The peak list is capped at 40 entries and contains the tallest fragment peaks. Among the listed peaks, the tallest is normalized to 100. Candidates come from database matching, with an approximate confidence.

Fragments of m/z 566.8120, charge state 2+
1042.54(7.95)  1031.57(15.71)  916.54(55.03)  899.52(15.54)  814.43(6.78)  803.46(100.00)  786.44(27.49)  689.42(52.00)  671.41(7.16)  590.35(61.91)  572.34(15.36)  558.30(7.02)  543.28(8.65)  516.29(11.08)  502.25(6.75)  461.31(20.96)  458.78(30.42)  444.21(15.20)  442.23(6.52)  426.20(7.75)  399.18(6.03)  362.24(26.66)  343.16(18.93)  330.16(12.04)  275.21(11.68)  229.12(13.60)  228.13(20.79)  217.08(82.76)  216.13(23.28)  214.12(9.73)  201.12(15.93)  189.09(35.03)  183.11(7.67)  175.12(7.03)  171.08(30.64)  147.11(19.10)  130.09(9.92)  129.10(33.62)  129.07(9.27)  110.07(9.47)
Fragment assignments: {"y1 +K": 147.11, "y2 +K": 275.21, "y3 +S": 362.24, "y4 +V": 461.31, "y5 +E": 590.35, "y6 +V": 689.42, "y7 +N": 803.46, "y8 +L": 916.54, "y8^2+": 458.78, "y9 +D": 1031.57, "y9^2+": 516.29, "b2 +TD": 217.08, "b3 +L": 330.16, "b4 +N": 444.21, "b5 +V": 543.28, "y1-H2O": 129.10, "y1-NH3": 130.09, "y5-H2O": 572.34, "y6-H2O": 671.41, "y7-NH3": 786.44, "y8-NH3": 899.52, "b4-H2O": 426.20, "a2": 189.09, "precursor-NH3^2+": 558.30, "DL-CO internal": 201.12, "NV internal": 214.12, "SK internal": 216.13, "LN internal": 228.13, "DL internal": 229.12, "DLN internal": 343.16, "DLNV internal": 442.23}
Plausible peptides: {"TDLNVEVSKK": "99%"}
PTMs: none
Matched intensity: 90%
Bonds covered: 9 of 9
Protein's organism: Flavobacterium johnsoniae
Residues whose order the peaks leave open: none

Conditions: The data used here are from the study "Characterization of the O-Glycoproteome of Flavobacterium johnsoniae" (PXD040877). Sampled organism(s): Flavobacterium johnsoniae UW101. Sample conditions: strain: UW101; extract: SDS-PAGE gel bands, trypsin digest. The protease here was trypsin. Data acquired on Orbitrap Fusion Lumos.